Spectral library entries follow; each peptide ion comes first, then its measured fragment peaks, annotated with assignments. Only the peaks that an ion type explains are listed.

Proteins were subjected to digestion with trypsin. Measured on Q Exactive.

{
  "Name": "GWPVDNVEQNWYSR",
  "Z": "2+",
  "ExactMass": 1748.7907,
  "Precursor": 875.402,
  "mz_array": [159.091,169.132,175.118,197.128,202.081,216.112,230.076,244.109,262.149,312.153,329.144,341.160,425.212,426.196,525.267,611.289,654.301,708.297,725.326,745.333,753.844,754.351,853.393,982.433,1081.496,1195.534,1293.534,1310.572,1409.635,1506.690],
  "intensity_array": [18,90,29,44,23,29,10,41,28,60,6,8,29,33,9,24,10,8,19,11,41,47,44,100,30,41,19,100,33,50],
  "ion": ["W immonium","internal PV-CO","y1","internal PV","internal DN-CO","a2","internal DN","b2","y2","internal PVD","internal VDN","b3","y3","internal PVDN","internal PVDNV","y4","internal PVDNVE","y5-NH3","y5","y12-NH3++","y12++","y12++ iso1","y6","y7","y8","y9","y10-NH3","y10","y11","y12"]
}
Reliability: very strong